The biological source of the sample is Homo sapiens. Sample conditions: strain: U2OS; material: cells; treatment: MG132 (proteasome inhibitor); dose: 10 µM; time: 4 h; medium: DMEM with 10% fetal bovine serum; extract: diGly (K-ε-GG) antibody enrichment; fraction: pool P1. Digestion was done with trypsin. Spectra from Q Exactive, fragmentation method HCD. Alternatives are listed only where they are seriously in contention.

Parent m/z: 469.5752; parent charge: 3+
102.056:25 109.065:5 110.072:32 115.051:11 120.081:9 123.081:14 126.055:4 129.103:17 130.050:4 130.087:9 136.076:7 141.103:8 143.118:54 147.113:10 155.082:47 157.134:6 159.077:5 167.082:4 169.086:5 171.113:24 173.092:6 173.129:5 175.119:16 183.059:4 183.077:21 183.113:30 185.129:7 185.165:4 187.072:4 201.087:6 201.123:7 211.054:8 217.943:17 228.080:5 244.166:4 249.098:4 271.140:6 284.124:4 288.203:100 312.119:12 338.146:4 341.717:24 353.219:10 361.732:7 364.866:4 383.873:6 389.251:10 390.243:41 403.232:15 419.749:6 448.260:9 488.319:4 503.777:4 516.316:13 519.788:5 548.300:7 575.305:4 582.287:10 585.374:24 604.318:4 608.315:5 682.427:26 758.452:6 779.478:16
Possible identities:
- (pyro)-QAEAEHK(gg)IDLR (0.99)
Elemental formula: C59H95N19O21 | Precursor error: +6.2 ppm | Explained intensity: 38% | Protein's organism: Homo sapiens
Identified fragments:
288.203: y2
155.082: a2
110.072: imm H
102.056: imm E
183.077: b2
175.119: y1
403.232: y3
516.316: y4
312.119: b3
448.260: y6(2+)
548.300: y8(2+)
758.452: y5
608.315: int. HK(gg)ID
503.777: y7-H2O(2+)
338.146: int. AEH
284.124: a3